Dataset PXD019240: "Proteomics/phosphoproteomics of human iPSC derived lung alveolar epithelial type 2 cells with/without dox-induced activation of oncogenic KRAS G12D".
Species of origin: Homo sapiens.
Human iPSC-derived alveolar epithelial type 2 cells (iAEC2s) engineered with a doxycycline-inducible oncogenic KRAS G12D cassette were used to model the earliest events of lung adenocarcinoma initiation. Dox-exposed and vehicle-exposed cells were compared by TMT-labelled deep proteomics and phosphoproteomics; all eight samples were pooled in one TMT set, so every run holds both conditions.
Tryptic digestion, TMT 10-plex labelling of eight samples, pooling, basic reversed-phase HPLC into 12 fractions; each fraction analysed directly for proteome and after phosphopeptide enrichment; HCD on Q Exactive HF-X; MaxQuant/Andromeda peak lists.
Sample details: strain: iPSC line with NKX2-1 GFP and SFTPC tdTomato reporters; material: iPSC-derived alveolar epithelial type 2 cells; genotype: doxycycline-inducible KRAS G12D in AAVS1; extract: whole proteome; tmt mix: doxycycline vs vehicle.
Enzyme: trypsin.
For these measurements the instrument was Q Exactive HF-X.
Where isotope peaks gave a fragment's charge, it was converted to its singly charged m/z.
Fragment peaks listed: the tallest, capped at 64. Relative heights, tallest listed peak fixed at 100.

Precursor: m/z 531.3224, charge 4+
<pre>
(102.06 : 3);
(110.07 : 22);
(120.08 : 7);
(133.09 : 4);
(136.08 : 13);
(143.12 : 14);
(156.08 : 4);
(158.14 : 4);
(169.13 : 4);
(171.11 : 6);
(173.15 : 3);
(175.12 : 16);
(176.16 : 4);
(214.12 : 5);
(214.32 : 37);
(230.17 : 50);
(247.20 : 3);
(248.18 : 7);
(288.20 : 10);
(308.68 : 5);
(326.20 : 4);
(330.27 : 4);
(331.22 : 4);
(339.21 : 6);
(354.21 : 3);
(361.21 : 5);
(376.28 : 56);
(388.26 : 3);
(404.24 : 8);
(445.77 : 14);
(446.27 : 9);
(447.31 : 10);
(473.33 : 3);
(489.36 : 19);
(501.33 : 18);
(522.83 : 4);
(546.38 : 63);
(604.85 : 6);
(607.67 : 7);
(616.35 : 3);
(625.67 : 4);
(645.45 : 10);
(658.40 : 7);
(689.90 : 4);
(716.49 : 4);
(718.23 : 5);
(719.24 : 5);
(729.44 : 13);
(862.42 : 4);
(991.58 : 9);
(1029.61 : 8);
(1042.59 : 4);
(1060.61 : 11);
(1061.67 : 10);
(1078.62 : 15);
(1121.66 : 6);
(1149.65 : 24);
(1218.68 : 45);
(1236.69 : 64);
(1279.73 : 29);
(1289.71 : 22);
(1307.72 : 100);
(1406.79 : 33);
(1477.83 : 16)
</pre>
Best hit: [TMT6plex]-TSK[TMT6plex]DTSASAVAVGLK[TMT6plex] - very high
Chemical formula: C84[13C]12H167N20[15N]3O29 | Precursor mass error: -0.4 ppm | Backbone bonds with an ion: 13 of 14 | Protein match: Trifunctional enzyme subunit alpha, mitochondrial (HADHA, P40939) | Organism: Homo sapiens | Order not fixed by the main ion series: S2-K3
Identified fragments:
376.28	y1
489.36	y2
546.38	y3
645.45	y4
716.49	y5
331.22	b1
388.26	b3^2
445.77	b4^2
991.58	b5
1078.62	b6
1149.65	b7
1236.69	b8
1307.72	b9
1406.79	b10
1477.83	b11
1060.61	b6-18
1218.68	b8-18
1289.71	b9-18
1121.66	a7
1279.73	a9
143.12	int(AV-28)
171.11	int(AV)
230.17	tag ion